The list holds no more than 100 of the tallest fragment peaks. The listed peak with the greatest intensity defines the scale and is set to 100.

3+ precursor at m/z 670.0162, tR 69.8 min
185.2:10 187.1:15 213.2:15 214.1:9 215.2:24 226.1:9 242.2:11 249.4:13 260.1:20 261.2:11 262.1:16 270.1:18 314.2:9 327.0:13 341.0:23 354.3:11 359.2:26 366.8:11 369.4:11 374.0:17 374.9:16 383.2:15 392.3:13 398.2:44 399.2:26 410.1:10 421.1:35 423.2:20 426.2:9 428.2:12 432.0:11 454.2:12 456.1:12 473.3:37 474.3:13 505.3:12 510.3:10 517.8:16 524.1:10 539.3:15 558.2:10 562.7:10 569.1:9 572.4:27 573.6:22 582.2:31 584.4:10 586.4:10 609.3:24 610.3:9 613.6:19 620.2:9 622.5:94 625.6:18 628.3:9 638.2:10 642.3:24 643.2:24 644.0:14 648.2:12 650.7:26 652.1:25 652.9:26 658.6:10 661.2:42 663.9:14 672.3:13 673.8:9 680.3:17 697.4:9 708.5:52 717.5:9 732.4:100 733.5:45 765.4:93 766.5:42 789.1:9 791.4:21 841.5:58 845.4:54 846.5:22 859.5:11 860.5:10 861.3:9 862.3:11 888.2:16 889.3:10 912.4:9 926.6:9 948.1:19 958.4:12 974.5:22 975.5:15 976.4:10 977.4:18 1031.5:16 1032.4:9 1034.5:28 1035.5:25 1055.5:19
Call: IFHPNVGPN[+0.9840]GEIC[+57.0215]VNVLK
P(correct): 95%
Could also be: none
Modified residues: deamidation on N9 and carbamidomethylation on C13 | Precursor error: +1.0 ppm | Explained intensity: 43% | Cleavages seen: 13 of 17 | Precursor neutral mass: 2007.027 Da
Annotation:
y(2) 260.1
y(3) 359.2
y(4) 473.3
y(5) 572.4
y(6) 732.4
y(7) 845.4
y(8) 974.5
y(9) 1031.5
y(11)^2 622.5
y(17)^2 948.1
b(3) 398.2
b(5) 609.3
b(6) 708.5
b(7) 765.4
b(10) 1034.5
b(10)^2 517.8
b(11)^2 582.2
y(2)-H2O 242.2
y(4) 13C 474.3
b(5) 13C 610.3
y(6) 13C 733.5
b(7) 13C 766.5
y(7) 13C 846.5
y(8) 13C 975.5
y(9) 13C 1032.4

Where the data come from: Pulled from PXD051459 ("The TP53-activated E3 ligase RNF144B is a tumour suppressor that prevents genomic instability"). The sample under study is from Mus musculus. Sample conditions: material: oncogene-expressing (E1A, HRas G12V) mouse embryonic fibroblasts; genotype: Rnf144b knockdown (shRNA); medium: DMEM with 10% FBS. Proteins were digested with trypsin. Tandem mass spectra were obtained on Orbitrap Eclipse by means of HCD fragmentation. Fragments were measured at unit resolution, so match them within 0.5 m/z.